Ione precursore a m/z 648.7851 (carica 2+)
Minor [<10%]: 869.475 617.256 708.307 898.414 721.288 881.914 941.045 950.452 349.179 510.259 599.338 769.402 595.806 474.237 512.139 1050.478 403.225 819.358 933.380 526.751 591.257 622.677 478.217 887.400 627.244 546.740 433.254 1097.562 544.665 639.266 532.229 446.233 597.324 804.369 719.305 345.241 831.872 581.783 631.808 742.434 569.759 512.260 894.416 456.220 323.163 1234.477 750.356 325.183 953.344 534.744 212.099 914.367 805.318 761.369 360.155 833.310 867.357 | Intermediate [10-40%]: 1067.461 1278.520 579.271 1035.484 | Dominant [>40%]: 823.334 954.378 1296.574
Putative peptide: GTALMDETESSR
Confidence: 99%
Modified residues: none | Molecular formula: C50H85N15O23S | Calculated monoisotopic mass: 1295.5663 Da | Explained intensity: 60% | Backbone bonds with an ion: 8 of 11 | Measured neutral mass: 1295.556 Da | Residues whose order the peaks leave open: G1-T2, S10-R12
Peak assignments: b3-H2O at 212.099 | b4-H2O at 325.183 | y3 at 349.179 | internal-LMD at 360.155 | b5-H2O at 456.220 | b5 at 474.237 | y4 at 478.217 | y10++ at 569.759 | y5 at 579.271 | y6 at 708.307 | y7-H2O at 805.318 | b8 at 819.358 | y7 at 823.334 | y8 at 954.378 | y9 at 1067.461 | parent at 1296.574

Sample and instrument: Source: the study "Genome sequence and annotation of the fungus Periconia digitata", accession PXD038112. The sample under study is from Periconia digitata. The sample: strain: Y3 (CNCM I-4278); material: mycelium. Proteolysis was carried out with trypsin. MS used: timsTOF Pro.